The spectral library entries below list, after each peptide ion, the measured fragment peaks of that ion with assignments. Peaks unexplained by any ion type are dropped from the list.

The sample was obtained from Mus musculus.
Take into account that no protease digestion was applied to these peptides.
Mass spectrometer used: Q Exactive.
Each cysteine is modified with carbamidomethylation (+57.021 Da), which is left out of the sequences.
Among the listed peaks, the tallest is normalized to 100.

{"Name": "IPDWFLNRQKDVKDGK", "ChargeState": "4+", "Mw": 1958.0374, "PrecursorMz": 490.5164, "mz_values": [120.081, 129.102, 130.086, 147.112, 159.091, 183.149, 186.123, 187.107, 204.134, 211.143, 319.159, 399.166, 429.240, 447.255, 486.263, 546.318, 585.318, 615.992, 661.352, 715.392, 1187.652, 1413.730, 1430.758, 1447.798, 1615.853, 1633.879, 1730.885, 1748.899, 1827.939, 1845.960], "intensity_values": [20, 50, 6, 8, 8, 3, 4, 3, 14, 2, 6, 5, 2, 6, 3, 20, 3, 3, 4, 3, 8, 5, 11, 31, 4, 40, 6, 28, 32, 100], "assignment": ["immonium F", "y(1)-H2O", "y(1)-NH3", "y(1)", "immonium W", "a(2)", "y(2)-H2O", "y(2)-NH3", "y(2)", "b(2)", "y(3)", "internal PDW", "y(4)-H2O", "y(4)", "parent-NH3⁴⁺", "y(5)", "y(10)-H2O²⁺", "y(15)³⁺", "y(6)", "y(12)-H2O²⁺", "y(10)", "b(11)", "y(12)-NH3", "y(12)", "y(13)-H2O", "y(13)", "y(14)-H2O", "y(14)", "y(15)-H2O", "y(15)"]}
Confidence: 0.99